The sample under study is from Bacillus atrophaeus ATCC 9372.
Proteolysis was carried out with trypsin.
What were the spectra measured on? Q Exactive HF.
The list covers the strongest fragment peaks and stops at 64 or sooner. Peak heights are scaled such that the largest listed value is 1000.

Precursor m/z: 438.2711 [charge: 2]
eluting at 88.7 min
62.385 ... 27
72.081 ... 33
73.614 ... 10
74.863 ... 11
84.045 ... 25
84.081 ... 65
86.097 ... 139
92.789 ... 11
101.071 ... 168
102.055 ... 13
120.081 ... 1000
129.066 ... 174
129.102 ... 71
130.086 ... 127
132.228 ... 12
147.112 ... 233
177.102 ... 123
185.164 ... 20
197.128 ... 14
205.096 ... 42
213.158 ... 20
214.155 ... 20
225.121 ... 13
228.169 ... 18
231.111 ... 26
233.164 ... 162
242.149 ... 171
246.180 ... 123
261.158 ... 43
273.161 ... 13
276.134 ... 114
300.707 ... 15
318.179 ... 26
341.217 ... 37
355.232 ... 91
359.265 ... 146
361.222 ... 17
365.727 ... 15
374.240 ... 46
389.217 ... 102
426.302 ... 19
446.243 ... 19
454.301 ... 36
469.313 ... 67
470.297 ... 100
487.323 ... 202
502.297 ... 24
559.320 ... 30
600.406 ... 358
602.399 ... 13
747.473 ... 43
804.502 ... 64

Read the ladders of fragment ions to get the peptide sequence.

Converting the precursor at m/z 438.2711 (2+) to neutral mass gives 874.528 Da.

From a start of water plus a proton (19.018), the y ions read from the C-terminal end:
y1 147.112: +128.094 = K
y2 246.180: +99.068 = V
y3 359.265: +113.085 = L/I
y4 487.323: +128.058 = Q
y5 600.406: +113.083 = L/I
y6 747.473: +147.067 = F
y7 804.502: +57.029 = G
Difference between MH+ and the last y ion: 71.03 = A

b-ion ladder, read starting at the N-terminus, from a single proton (1.007):
b(n) 129.066: +128.059 = a gap consistent with Q, or A + G
b(n) 276.134: +147.068 = F
b(n) 389.217: +113.083 = L/I

The match is AGFLQLVK (calculated mass 874.528 Da). Caveat: nothing in these steps tells L from I.

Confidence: confident, 99%
Fragment assignments: 147.112 [y1], 246.180 [y2], 359.265 [y3], 487.323 [y4], 600.406 [y5], 300.707 [y5 2+], 747.473 [y6], 374.240 [y6 2+], 804.502 [y7], 129.066 [b2], 276.134 [b3], 389.217 [b4], 129.102 [y1-H2O], 130.086 [y1-NH3], 228.169 [y2-H2O], 469.313 [y4-H2O], 470.297 [y4-NH3], 365.727 [y6-NH3 2+], 101.071 [a2], 361.222 [a4], 177.102 [int. GF-CO], 185.164 [int. LV-CO], 205.096 [int. GF], 213.158 [int. LV], 214.155 [int. LQ-CO], 233.164 [int. FL-CO], 242.149 [int. LQ], 261.158 [int. FL], 318.179 [int. GFL], 341.217 [int. QLV], 355.232 [int. LQL], 454.301 [int. LQLV], 72.081 [imm V], 84.045 [imm Q-NH3], 84.081 [imm K-NH3], 86.097 [imm L/I], 120.081 [imm F]